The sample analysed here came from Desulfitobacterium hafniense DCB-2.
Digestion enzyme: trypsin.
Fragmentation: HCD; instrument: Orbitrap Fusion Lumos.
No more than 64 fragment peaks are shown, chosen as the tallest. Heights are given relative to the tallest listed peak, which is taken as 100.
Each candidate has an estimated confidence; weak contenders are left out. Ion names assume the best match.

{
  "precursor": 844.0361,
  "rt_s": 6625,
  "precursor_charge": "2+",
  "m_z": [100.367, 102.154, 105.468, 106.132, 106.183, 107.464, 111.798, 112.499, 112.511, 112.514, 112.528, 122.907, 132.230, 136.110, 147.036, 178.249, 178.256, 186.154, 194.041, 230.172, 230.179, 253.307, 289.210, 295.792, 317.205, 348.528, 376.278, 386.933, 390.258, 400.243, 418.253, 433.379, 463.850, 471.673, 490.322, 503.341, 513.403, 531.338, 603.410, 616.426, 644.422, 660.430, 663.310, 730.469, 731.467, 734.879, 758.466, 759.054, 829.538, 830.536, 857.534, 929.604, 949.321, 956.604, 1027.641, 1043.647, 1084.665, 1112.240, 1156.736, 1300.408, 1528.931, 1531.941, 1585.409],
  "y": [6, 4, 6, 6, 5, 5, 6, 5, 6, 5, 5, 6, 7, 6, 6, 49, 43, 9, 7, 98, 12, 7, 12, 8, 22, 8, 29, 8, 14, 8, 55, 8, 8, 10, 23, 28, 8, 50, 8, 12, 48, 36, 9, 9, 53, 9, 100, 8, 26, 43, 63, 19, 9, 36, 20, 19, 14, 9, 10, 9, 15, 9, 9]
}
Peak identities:
mz,ion
376.278,y(1)
490.322,y(2)
603.410,y(3)
660.430,y(4)
731.467,y(5)
830.536,y(6)
929.604,y(7)
1043.647,y(8)
1156.736,y(9)
317.205,b(1)
418.253,b(2)
531.338,b(3)
644.422,b(4)
758.466,b(5)
857.534,b(6)
956.604,b(7)
1027.641,b(8)
1084.665,b(9)
400.243,b(2)-H2O
289.210,a(1)
390.258,a(2)
503.341,a(3)
616.426,a(4)
730.469,a(5)
829.538,a(6)
230.172,tag ion
Putative IDs:
1. (+229.16)-STLLNVVAGLNK(+229.16): confident
Elemental formula: C70[13C]8H137N17[15N]2O21 | Bond coverage: 11 of 11 | Protein: ABC transporter related (Dhaf_2657, B8FW71) | Position in protein: 48-59 | Taxon: Desulfitobacterium hafniense | Stretches of unproven order: none